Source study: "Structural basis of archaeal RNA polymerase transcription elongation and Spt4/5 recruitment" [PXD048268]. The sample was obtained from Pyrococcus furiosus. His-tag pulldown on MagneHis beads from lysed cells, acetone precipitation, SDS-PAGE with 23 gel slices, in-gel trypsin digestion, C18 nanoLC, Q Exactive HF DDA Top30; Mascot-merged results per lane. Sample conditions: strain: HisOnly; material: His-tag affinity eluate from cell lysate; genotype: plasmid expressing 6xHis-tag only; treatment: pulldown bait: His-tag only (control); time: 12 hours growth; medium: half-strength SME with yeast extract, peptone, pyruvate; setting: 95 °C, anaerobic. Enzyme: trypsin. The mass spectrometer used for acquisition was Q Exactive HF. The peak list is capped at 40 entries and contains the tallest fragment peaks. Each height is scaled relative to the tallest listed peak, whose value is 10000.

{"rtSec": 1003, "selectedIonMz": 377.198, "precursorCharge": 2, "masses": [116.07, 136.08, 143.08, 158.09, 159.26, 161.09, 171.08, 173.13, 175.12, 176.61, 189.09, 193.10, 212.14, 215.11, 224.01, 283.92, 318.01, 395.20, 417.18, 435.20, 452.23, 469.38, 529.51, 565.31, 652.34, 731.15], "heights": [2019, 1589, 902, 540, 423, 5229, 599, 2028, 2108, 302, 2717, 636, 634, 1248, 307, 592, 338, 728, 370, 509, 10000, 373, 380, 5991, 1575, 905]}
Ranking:
1) TSLGYGR	99%
Share of listed intensity explained: 76%
Protein's organism: Pyrococcus furiosus
Observed mass: 752.381 Da
Peak labels:
136.08 → imm. Y
158.09 → y1-NH3
161.09 → a2
171.08 → b2-H2O
175.12 → y1
189.09 → b2
215.11 → y2-NH3
395.20 → y3
435.20 → y4-NH3
452.23 → y4
565.31 → y5
652.34 → y6